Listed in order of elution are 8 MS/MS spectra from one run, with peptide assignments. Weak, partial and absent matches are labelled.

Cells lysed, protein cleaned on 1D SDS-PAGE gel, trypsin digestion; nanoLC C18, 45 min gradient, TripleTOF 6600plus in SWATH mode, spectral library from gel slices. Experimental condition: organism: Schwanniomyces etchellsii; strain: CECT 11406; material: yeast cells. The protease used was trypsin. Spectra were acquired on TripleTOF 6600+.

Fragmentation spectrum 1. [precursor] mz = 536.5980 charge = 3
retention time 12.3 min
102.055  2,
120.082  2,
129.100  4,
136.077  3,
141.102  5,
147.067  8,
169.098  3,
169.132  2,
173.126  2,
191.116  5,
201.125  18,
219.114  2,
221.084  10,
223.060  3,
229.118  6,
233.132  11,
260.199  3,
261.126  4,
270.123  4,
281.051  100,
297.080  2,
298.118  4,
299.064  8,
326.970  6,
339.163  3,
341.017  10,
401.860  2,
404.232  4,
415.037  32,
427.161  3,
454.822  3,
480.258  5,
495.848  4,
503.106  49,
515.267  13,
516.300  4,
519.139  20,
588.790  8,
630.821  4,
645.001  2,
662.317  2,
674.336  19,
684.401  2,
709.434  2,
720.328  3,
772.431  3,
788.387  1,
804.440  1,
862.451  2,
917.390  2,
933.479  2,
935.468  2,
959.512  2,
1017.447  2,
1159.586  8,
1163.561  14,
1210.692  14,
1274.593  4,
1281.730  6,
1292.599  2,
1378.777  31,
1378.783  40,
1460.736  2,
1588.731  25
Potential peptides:
#1 M(+15.99)ISTPEEAKELSEK, probability 0.90
PTMs: oxidation on M1
Precursor error: -2.4 ppm
Explained intensity: 11%
Bond coverage: 6 of 13
Identified fragments:
102.055  2 [E immonium],
120.082  2 [?],
129.100  4 [?],
136.077  3 [?],
141.102  5 [?],
147.067  8 [?],
169.098  3 [?],
169.132  2 [?],
173.126  2 [?],
191.116  5 [?],
201.125  18 [?],
219.114  2 [?],
221.084  10 [?],
223.060  3 [?],
229.118  6 [?],
233.132  11 [a2],
260.199  3 [?],
261.126  4 [b2],
270.123  4 [?],
281.051  100 [?],
297.080  2 [?],
298.118  4 [?],
299.064  8 [?],
326.970  6 [?],
339.163  3 [?],
341.017  10 [?],
401.860  2 [?],
404.232  4 [?],
415.037  32 [?],
427.161  3 [?],
454.822  3 [?],
480.258  5 [?],
495.848  4 [?],
503.106  49 [?],
515.267  13 [prec-CH4SO^3+],
516.300  4 [?],
519.139  20 [?],
588.790  8 [?],
630.821  4 [y11^2+],
645.001  2 [?],
662.317  2 [?],
674.336  19 [y12^2+],
684.401  2 [?],
709.434  2 [?],
720.328  3 [?],
772.431  3 [?],
788.387  1 [?],
804.440  1 [y7],
862.451  2 [?],
917.390  2 [?],
933.479  2 [y8],
935.468  2 [?],
959.512  2 [?],
1017.447  2 [?],
1159.586  8 [y10],
1163.561  14 [?],
1210.692  14 [?],
1274.593  4 [?],
1281.730  6 [?],
1292.599  2 [?],
1378.777  31 [?],
1378.783  40 [?],
1460.736  2 [y13],
1588.731  25 [?]

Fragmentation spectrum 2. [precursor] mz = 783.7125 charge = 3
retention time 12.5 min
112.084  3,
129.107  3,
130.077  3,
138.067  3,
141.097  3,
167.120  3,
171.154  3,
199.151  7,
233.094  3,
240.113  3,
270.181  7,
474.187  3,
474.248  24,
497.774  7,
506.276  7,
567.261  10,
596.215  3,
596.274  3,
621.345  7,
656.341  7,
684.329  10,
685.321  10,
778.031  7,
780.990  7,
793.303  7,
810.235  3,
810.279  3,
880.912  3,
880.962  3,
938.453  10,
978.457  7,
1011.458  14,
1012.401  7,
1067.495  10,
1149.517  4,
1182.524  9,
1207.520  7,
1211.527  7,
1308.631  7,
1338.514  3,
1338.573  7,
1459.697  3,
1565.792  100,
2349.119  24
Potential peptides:
#1 QREEIIKNQDDYEVDPETK, probability 0.60
Identified fragments:
112.084  3 [?],
129.107  3 [?],
130.077  3 [?],
138.067  3 [?],
141.097  3 [?],
167.120  3 [?],
171.154  3 [?],
199.151  7 [?],
233.094  3 [?],
240.113  3 [?],
270.181  7 [?],
474.187  3 [?],
474.248  24 [y4],
497.774  7 [b8-NH3^2+],
506.276  7 [b8^2+],
567.261  10 [?],
596.215  3 [?],
596.274  3 [?],
621.345  7 [?],
656.341  7 [b5],
684.329  10 [?],
685.321  10 [?],
778.031  7 [prec-NH3^3+],
780.990  7 [?],
793.303  7 [?],
810.235  3 [?],
810.279  3 [?],
880.912  3 [b14^2+],
880.962  3 [?],
938.453  10 [b15^2+],
978.457  7 [b16-NH3^2+],
1011.458  14 [?],
1012.401  7 [?],
1067.495  10 [?],
1149.517  4 [?],
1182.524  9 [?],
1207.520  7 [?],
1211.527  7 [?],
1308.631  7 [?],
1338.514  3 [?],
1338.573  7 [y11],
1459.697  3 [?],
1565.792  100 [?],
2349.119  24 [prec]

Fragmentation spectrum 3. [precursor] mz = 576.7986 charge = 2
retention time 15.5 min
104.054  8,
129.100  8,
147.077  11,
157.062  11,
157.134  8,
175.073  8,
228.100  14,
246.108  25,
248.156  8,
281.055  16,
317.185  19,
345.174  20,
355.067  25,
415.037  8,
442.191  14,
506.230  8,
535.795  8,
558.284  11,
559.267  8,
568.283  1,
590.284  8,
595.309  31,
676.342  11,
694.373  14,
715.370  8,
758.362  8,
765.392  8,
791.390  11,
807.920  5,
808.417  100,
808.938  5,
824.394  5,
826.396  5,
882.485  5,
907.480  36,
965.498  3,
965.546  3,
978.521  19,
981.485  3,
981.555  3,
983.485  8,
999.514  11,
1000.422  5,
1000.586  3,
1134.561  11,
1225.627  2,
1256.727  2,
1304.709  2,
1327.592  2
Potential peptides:
#1 SSAVNVEFATK, probability 0.99
PTMs: none
Precursor error: +0.3 ppm
Explained intensity: 57%
Bond coverage: 6 of 10
Identified fragments:
104.054  8 [?],
129.100  8 [?],
147.077  11 [a2],
157.062  11 [b2-H2O],
157.134  8 [?],
175.073  8 [b2],
228.100  14 [b3-H2O],
246.108  25 [b3],
248.156  8 [y2],
281.055  16 [?],
317.185  19 [?],
345.174  20 [b4],
355.067  25 [?],
415.037  8 [?],
442.191  14 [b5-NH3],
506.230  8 [?],
535.795  8 [?],
558.284  11 [b6],
559.267  8 [?],
568.283  1 [prec-NH3^2+],
590.284  8 [?],
595.309  31 [y5],
676.342  11 [?],
694.373  14 [y6],
715.370  8 [?],
758.362  8 [?],
765.392  8 [?],
791.390  11 [y7-NH3],
807.920  5 [?],
808.417  100 [y7],
808.938  5 [?],
824.394  5 [?],
826.396  5 [?],
882.485  5 [?],
907.480  36 [y8],
965.498  3 [?],
965.546  3 [?],
978.521  19 [y9],
981.485  3 [?],
981.555  3 [?],
983.485  8 [?],
999.514  11 [?],
1000.422  5 [?],
1000.586  3 [?],
1134.561  11 [?],
1225.627  2 [?],
1256.727  2 [?],
1304.709  2 [?],
1327.592  2 [?]

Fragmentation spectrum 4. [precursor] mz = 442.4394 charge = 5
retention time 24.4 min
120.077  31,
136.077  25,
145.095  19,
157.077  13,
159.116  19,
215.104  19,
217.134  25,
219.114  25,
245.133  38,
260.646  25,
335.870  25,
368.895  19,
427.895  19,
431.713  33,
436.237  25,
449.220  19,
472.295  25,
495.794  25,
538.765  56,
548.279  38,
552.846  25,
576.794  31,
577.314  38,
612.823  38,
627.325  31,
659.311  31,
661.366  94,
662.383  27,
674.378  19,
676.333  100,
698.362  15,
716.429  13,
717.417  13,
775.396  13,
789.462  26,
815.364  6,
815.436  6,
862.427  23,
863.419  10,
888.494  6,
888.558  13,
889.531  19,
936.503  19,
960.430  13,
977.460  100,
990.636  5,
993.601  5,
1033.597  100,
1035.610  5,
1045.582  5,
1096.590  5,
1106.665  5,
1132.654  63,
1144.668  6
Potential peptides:
#1 YREVLKPFVVDSVNFMHK, probability 0.99
PTMs: none
Precursor error: +2.0 ppm
Explained intensity: 54%
Bond coverage: 10 of 17
Identified fragments:
120.077  31 [?],
136.077  25 [Y immonium],
145.095  19 [?],
157.077  13 [?],
159.116  19 [?],
215.104  19 [int VD],
217.134  25 [?],
219.114  25 [?],
245.133  38 [?],
260.646  25 [?],
335.870  25 [?],
368.895  19 [?],
427.895  19 [?],
431.713  33 [y7^2+],
436.237  25 [?],
449.220  19 [b3],
472.295  25 [int KPFV],
495.794  25 [?],
538.765  56 [y9^2+],
548.279  38 [b4],
552.846  25 [?],
576.794  31 [?],
577.314  38 [?],
612.823  38 [?],
627.325  31 [?],
659.311  31 [?],
661.366  94 [b5],
662.383  27 [?],
674.378  19 [?],
676.333  100 [y5],
698.362  15 [?],
716.429  13 [?],
717.417  13 [?],
775.396  13 [y6],
789.462  26 [b6],
815.364  6 [?],
815.436  6 [b14-NH3^2+],
862.427  23 [y7],
863.419  10 [?],
888.494  6 [b15-H2O^2+],
888.558  13 [?],
889.531  19 [?],
936.503  19 [y16-NH3^2+],
960.430  13 [y8-NH3],
977.460  100 [y8],
990.636  5 [?],
993.601  5 [?],
1033.597  100 [b8],
1035.610  5 [?],
1045.582  5 [?],
1096.590  5 [?],
1106.665  5 [?],
1132.654  63 [b9],
1144.668  6 [?]

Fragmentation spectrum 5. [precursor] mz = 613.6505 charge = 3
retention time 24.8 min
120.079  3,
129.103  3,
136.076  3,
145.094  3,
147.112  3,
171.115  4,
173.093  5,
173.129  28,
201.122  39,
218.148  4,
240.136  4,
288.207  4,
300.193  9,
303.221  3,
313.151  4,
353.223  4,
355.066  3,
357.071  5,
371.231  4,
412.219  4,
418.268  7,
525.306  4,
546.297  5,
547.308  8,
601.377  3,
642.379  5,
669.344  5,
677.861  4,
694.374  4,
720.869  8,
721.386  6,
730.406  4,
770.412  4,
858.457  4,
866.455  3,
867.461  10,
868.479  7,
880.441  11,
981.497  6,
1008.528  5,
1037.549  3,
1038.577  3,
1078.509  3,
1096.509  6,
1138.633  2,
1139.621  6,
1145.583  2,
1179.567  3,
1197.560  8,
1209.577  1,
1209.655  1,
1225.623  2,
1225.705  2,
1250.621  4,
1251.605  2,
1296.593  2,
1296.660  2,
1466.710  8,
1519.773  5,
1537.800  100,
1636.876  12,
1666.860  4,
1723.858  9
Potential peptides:
#1 ATGTVIVTDTGEFESIAK, probability 0.99
PTMs: none
Precursor error: -0.7 ppm
Explained intensity: 32%
Bond coverage: 11 of 17
Identified fragments:
120.079  3 [F immonium],
129.103  3 [y1-H2O],
136.076  3 [?],
145.094  3 [?],
147.112  3 [y1],
171.115  4 [?],
173.093  5 [b2],
173.129  28 [?],
201.122  39 [y2-NH3],
218.148  4 [y2],
240.136  4 [?],
288.207  4 [?],
300.193  9 [?],
303.221  3 [?],
313.151  4 [b4-H2O],
353.223  4 [?],
355.066  3 [?],
357.071  5 [?],
371.231  4 [int GTVI],
412.219  4 [y7^2+],
418.268  7 [y4],
525.306  4 [b6-H2O],
546.297  5 [?],
547.308  8 [y5],
601.377  3 [?],
642.379  5 [b7],
669.344  5 [?],
677.861  4 [?],
694.374  4 [y6],
720.869  8 [?],
721.386  6 [?],
730.406  4 [?],
770.412  4 [?],
858.457  4 [b9],
866.455  3 [?],
867.461  10 [?],
868.479  7 [?],
880.441  11 [y8],
981.497  6 [y9],
1008.528  5 [?],
1037.549  3 [?],
1038.577  3 [?],
1078.509  3 [y10-H2O],
1096.509  6 [y10],
1138.633  2 [?],
1139.621  6 [?],
1145.583  2 [b12],
1179.567  3 [y11-H2O],
1197.560  8 [y11],
1209.577  1 [?],
1209.655  1 [?],
1225.623  2 [?],
1225.705  2 [?],
1250.621  4 [?],
1251.605  2 [?],
1296.593  2 [?],
1296.660  2 [?],
1466.710  8 [?],
1519.773  5 [?],
1537.800  100 [?],
1636.876  12 [?],
1666.860  4 [y16],
1723.858  9 [?]
Likely also present: SIVPSGASTGIHEALELR (3+), giving b3 300.193, y6 730.406, y15 1537.800, y16 1636.876

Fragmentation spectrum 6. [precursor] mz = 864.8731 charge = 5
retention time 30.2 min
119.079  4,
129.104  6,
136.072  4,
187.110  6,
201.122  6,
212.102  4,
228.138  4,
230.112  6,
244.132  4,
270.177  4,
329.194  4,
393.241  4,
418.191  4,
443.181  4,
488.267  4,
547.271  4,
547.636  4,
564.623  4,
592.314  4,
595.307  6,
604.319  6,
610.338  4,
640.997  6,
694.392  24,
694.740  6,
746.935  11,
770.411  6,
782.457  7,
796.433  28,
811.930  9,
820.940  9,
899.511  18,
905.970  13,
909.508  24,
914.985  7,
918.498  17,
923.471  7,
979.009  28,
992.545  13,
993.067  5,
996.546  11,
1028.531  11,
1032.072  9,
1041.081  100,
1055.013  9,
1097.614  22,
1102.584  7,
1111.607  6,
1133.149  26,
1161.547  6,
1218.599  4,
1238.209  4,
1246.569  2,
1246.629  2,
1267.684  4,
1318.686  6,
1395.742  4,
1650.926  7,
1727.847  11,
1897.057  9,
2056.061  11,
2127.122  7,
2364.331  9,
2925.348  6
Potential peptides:
#1 (+42.01)-SRPQVSVISTKGEQTSTQVALPSVFSAPVRPDIVHSVFVK, probability 0.90
PTMs: acetylation on the N-terminus
Precursor error: +0.3 ppm
Explained intensity: 74%
Bond coverage: 18 of 39
Identified fragments:
119.079  4 [?],
129.104  6 [?],
136.072  4 [?],
187.110  6 [int VS],
201.122  6 [int IS],
212.102  4 [int QT-H2O],
228.138  4 [?],
230.112  6 [int QT],
244.132  4 [?],
270.177  4 [?],
329.194  4 [?],
393.241  4 [?],
418.191  4 [int QTST],
443.181  4 [?],
488.267  4 [?],
547.271  4 [?],
547.636  4 [?],
564.623  4 [?],
592.314  4 [b5-H2O],
595.307  6 [?],
604.319  6 [?],
610.338  4 [b5],
640.997  6 [?],
694.392  24 [y19^3+],
694.740  6 [?],
746.935  11 [y13^2+],
770.411  6 [b14^2+],
782.457  7 [y14^2+],
796.433  28 [b7],
811.930  9 [b15-H2O^2+],
820.940  9 [b15^2+],
899.511  18 [y16^2+],
905.970  13 [b17-H2O^2+],
909.508  24 [b8],
914.985  7 [b17^2+],
918.498  17 [?],
923.471  7 [?],
979.009  28 [b18^2+],
992.545  13 [y18^2+],
993.067  5 [?],
996.546  11 [b9],
1028.531  11 [b19^2+],
1032.072  9 [y19-H2O^2+],
1041.081  100 [y19^2+],
1055.013  9 [?],
1097.614  22 [b10],
1102.584  7 [?],
1111.607  6 [b21-H2O^2+],
1133.149  26 [y21^2+],
1161.547  6 [?],
1218.599  4 [?],
1238.209  4 [y23-NH3^2+],
1246.569  2 [?],
1246.629  2 [?],
1267.684  4 [?],
1318.686  6 [?],
1395.742  4 [?],
1650.926  7 [y15],
1727.847  11 [?],
1897.057  9 [y17],
2056.061  11 [b19],
2127.122  7 [b20],
2364.331  9 [y22],
2925.348  6 [?]

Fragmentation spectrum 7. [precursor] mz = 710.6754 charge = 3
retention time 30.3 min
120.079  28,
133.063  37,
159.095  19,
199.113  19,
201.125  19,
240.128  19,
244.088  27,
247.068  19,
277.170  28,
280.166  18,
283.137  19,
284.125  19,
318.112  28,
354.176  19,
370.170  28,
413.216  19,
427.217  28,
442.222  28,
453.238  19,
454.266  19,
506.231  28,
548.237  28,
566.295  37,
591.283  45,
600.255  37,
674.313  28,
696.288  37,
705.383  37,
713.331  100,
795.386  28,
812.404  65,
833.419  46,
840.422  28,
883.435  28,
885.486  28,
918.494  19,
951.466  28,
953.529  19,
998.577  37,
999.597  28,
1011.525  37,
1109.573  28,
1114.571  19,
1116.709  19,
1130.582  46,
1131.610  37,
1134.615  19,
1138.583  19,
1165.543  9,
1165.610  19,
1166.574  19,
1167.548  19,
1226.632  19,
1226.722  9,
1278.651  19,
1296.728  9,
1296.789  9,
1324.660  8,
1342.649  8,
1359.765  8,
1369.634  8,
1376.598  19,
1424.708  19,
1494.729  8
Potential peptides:
#1 MDAPANLVAQATLSAQTNAEN, probability 0.90
PTMs: none
Precursor error: -0.7 ppm
Explained intensity: 25%
Bond coverage: 7 of 20
Identified fragments:
120.079  28 [?],
133.063  37 [y1],
159.095  19 [?],
199.113  19 [?],
201.125  19 [?],
240.128  19 [?],
244.088  27 [?],
247.068  19 [?],
277.170  28 [?],
280.166  18 [?],
283.137  19 [?],
284.125  19 [int DAP],
318.112  28 [b3],
354.176  19 [?],
370.170  28 [?],
413.216  19 [?],
427.217  28 [?],
442.222  28 [?],
453.238  19 [?],
454.266  19 [?],
506.231  28 [?],
548.237  28 [y5],
566.295  37 [?],
591.283  45 [?],
600.255  37 [b6],
674.313  28 [?],
696.288  37 [?],
705.383  37 [?],
713.331  100 [b7],
795.386  28 [b8-NH3],
812.404  65 [b8],
833.419  46 [?],
840.422  28 [?],
883.435  28 [b9],
885.486  28 [?],
918.494  19 [?],
951.466  28 [?],
953.529  19 [?],
998.577  37 [?],
999.597  28 [?],
1011.525  37 [?],
1109.573  28 [?],
1114.571  19 [?],
1116.709  19 [?],
1130.582  46 [?],
1131.610  37 [?],
1134.615  19 [?],
1138.583  19 [?],
1165.543  9 [?],
1165.610  19 [?],
1166.574  19 [b12-NH3],
1167.548  19 [?],
1226.632  19 [?],
1226.722  9 [?],
1278.651  19 [b13-H2O],
1296.728  9 [?],
1296.789  9 [?],
1324.660  8 [?],
1342.649  8 [?],
1359.765  8 [?],
1369.634  8 [?],
1376.598  19 [?],
1424.708  19 [?],
1494.729  8 [?]

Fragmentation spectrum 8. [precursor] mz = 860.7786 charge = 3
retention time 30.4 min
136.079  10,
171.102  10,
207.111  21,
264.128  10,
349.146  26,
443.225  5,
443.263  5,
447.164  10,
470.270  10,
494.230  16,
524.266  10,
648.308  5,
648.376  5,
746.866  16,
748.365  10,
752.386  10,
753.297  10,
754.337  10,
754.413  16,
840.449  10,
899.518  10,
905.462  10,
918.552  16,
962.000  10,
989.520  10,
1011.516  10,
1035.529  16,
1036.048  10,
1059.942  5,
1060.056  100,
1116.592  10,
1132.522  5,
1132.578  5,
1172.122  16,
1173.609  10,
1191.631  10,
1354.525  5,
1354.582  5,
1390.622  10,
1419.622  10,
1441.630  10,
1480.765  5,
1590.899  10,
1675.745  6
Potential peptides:
#1 SFNLPVILELDKSHPQDFGNPGR, probability 0.90
PTMs: none
Precursor error: +0.3 ppm
Explained intensity: 42%
Bond coverage: 7 of 22
Identified fragments:
136.079  10 [?],
171.102  10 [?],
207.111  21 [a2],
264.128  10 [?],
349.146  26 [b3],
443.225  5 [?],
443.263  5 [?],
447.164  10 [?],
470.270  10 [?],
494.230  16 [y9^2+],
524.266  10 [?],
648.308  5 [?],
648.376  5 [?],
746.866  16 [?],
748.365  10 [?],
752.386  10 [?],
753.297  10 [?],
754.337  10 [?],
754.413  16 [b7-NH3],
840.449  10 [?],
899.518  10 [?],
905.462  10 [y16^2+],
918.552  16 [?],
962.000  10 [y17^2+],
989.520  10 [?],
1011.516  10 [y18^2+],
1035.529  16 [?],
1036.048  10 [?],
1059.942  5 [?],
1060.056  100 [y19^2+],
1116.592  10 [y20^2+],
1132.522  5 [?],
1132.578  5 [?],
1172.122  16 [?],
1173.609  10 [y21^2+],
1191.631  10 [?],
1354.525  5 [?],
1354.582  5 [?],
1390.622  10 [?],
1419.622  10 [?],
1441.630  10 [?],
1480.765  5 [?],
1590.899  10 [?],
1675.745  6 [?]